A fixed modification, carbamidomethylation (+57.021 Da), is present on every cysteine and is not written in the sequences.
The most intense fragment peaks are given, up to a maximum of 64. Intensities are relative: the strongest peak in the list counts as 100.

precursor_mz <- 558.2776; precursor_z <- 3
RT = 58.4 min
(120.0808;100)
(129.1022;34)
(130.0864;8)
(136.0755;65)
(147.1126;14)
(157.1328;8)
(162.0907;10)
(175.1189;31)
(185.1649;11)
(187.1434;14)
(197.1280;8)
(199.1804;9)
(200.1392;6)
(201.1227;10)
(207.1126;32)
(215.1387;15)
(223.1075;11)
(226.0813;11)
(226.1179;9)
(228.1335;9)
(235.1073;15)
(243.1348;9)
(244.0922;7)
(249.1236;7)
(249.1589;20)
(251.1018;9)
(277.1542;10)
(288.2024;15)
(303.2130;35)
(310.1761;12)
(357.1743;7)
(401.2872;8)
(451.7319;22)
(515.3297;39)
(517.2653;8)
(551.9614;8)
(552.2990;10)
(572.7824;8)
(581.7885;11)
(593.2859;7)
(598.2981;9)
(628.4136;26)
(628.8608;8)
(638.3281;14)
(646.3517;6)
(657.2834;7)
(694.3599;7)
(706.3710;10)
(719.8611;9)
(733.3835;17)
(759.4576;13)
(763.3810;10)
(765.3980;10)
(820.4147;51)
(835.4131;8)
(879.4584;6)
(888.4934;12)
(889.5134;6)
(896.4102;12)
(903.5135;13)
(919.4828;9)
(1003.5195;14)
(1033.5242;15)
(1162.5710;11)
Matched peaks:
immonium F 120.0808
immonium Y 136.0755
y(1) 175.1189
a(2) 207.1126
LE-CO internal 215.1387
SY-CO internal 223.1075
EN-H2O internal 226.0813
b(2) 235.1073
LE internal 243.1348
EN internal 244.0922
YL-CO internal 249.1589
SY internal 251.1018
YL internal 277.1542
y(2) 303.2130
LEN internal 357.1743
y(8)-NH3++ 451.7319
y(9)++ 517.2653
y(10)-H2O++ 572.7824
y(10)++ 581.7885
y(11)++ 638.3281
y(5) 646.3517
y(12)++ 719.8611
y(6) 733.3835
y(13)++ 763.3810
y(7) 820.4147
y(8) 919.4828
y(9) 1033.5242
y(10) 1162.5710
Peptide matches:
* FSYLENVSSDLDKR (confidence 99%)
Elemental formula: C73H113N19O26
Theoretical neutral mass: 1671.8104 Da
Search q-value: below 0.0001
Source protein: Eukaryotic translation initiation factor 4 gamma 3-like (A0A7M6UG08)
Organism: Nasonia vitripennis
Residues the ladder does not order: D10-D12
Further peaks fit a co-eluting peptide: QNALNKDEMLNIIR, 3+, precursor 557.97. Ions: y(2) 288.2024, y(3) 401.2872, y(4) 515.3297, y(5) 628.4136, y(6) 759.4576, y(7) 888.4934, y(8) 1003.5195

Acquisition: Taxon: Nasonia vitripennis. Enzyme used for proteolysis: trypsin. MS used: Q Exactive HF.